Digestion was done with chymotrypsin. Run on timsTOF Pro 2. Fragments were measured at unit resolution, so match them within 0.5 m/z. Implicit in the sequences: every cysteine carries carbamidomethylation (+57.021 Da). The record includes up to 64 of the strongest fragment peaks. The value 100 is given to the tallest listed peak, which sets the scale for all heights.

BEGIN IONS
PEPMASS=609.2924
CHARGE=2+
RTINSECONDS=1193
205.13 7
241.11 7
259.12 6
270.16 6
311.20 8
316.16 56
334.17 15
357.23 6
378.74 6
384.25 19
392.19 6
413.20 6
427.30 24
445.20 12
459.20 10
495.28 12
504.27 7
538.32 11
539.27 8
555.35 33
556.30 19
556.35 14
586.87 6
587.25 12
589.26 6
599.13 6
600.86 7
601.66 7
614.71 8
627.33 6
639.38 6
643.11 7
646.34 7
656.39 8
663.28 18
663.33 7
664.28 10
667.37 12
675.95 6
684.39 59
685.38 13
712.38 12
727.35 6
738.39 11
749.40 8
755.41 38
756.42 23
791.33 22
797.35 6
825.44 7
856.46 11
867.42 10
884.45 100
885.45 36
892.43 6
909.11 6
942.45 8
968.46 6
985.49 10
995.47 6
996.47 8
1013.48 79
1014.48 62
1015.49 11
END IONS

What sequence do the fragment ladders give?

The neutral mass calculated from the precursor m/z 609.2924 and charge 2+ is 1216.570 Da.

Beginning at water plus a proton (19.018), read the y ions from the C-terminus:
y1 205.13: +186.11 = W
y2 334.17: +129.04 = E
y 663.28: +329.11 = a stretch that the mass alone does not identify
y 791.33: +128.05 = K/Q
From the last y ion up to MH+: 426.25 = a stretch that the mass alone does not identify

Take a proton (1.007) as the start and read the b series from the N-terminus:
b 427.30: +426.29 = a stretch that the mass alone does not identify
b 555.35: +128.05 = K/Q
b 684.39: +129.04 = E
b 755.41: +71.02 = A
b 884.45: +129.04 = E
b 1013.48: +129.03 = E
Last b -> MH+ - H2O (whole peptide): 186.09 = W

Putting the steps together: [426.29 Da](K/Q)EAEEW. This is not a full sequence.

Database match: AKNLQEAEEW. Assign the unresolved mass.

426.29: AKNL, 426.259 by calculation
Whole peptide: calculated 1216.572 Da, measured 1216.570.

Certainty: almost certain, 99%
Fragment matches:
| m/z | ion |
|---|---|
| 205.13 | y1 |
| 334.17 | y2 |
| 663.28 | y5 |
| 791.33 | y6 |
| 427.30 | b4 |
| 555.35 | b5 |
| 684.39 | b6 |
| 755.41 | b7 |
| 884.45 | b8 |
| 1013.48 | b9 |
| 316.16 | y2-H2O |
| 445.20 | y3-H2O |
| 538.32 | b5-NH3 |
| 667.37 | b6-NH3 |
| 738.39 | b7-NH3 |
| 867.42 | b8-NH3 |
| 995.47 | b9-H2O |
| 996.47 | b9-NH3 |
| 656.39 | a6 |
| 856.46 | a8 |
| 985.49 | a9 |
| 685.38 | b6 isotope |
| 756.42 | b7 isotope |
| 885.45 | b8 isotope |
| 1014.48 | b9 isotope |